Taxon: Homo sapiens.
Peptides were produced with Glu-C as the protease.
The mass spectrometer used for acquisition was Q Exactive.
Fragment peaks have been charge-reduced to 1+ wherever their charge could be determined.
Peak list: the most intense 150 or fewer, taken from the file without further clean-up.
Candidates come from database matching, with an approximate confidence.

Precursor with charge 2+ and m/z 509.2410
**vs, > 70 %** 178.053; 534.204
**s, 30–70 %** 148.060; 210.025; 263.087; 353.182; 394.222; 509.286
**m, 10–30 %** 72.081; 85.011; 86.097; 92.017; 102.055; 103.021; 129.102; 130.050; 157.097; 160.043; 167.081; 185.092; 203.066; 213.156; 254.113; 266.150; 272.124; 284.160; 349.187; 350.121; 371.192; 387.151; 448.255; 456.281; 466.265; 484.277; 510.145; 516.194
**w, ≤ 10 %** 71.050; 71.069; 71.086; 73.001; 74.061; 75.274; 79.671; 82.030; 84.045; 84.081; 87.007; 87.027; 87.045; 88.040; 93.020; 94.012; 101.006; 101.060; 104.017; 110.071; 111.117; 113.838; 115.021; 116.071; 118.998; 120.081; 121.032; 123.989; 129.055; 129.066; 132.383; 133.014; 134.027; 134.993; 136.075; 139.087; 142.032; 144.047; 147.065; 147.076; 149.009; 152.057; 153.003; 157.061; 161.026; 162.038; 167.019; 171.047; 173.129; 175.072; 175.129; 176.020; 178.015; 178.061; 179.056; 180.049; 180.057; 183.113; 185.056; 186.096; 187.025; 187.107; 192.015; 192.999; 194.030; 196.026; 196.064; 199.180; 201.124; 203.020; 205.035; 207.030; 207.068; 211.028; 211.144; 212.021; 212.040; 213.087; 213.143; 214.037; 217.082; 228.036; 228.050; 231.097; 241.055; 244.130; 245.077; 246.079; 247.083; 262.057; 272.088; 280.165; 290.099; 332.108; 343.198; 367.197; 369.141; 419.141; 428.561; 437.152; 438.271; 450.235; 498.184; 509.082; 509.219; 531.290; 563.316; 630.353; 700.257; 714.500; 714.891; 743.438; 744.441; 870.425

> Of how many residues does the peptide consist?
10 amino acid residues.

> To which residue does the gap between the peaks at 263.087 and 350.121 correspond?
For a gap of 87.034, the match is serine (S), with residue mass 87.032.

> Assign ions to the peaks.
72.081 → immonium V
84.045 → immonium E-H2O
86.097 → immonium L/I
88.040 → immonium D
102.055 → immonium E
130.050 → y1-H2O
147.076 → internal SS-CO
148.060 → y1
157.061 → internal SS-H2O
157.097 → a2
167.081 → b2-H2O
173.129 → internal SI-CO
175.072 → internal SS
183.113 → internal SI-H2O
185.056 → internal SD-H2O
185.092 → b2
186.096 → b2 isotope
187.107 → internal SV
201.124 → internal SI
203.066 → internal SD
211.144 → internal IP
245.077 → y2-H2O
254.113 → internal PSS-H2O
263.087 → y2
266.150 → b3-H2O
272.088 → internal SSD-H2O
272.124 → internal PSS
284.160 → b3
290.099 → internal SSD
332.108 → y3-H2O
343.198 → a4
350.121 → y3
353.182 → b4-H2O
371.192 → b4
387.151 → internal PSSD
419.141 → y4-H2O
437.152 → y4
456.281 → a5
466.265 → b5-H2O
484.277 → b5
516.194 → y5-H2O
534.204 → y5
563.316 → b6-H2O
870.425 → b9

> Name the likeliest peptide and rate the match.
PSVSIPSSDE, 0.99

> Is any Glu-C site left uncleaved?
None were missed.

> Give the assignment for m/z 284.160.
The ion b3 accounts for m/z 284.160: the first 3 residues (PSV), charge 1+.

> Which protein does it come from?
Serine/threonine-protein kinase Sgk3 (SGK3, Q96BR1), residues 14 to 23.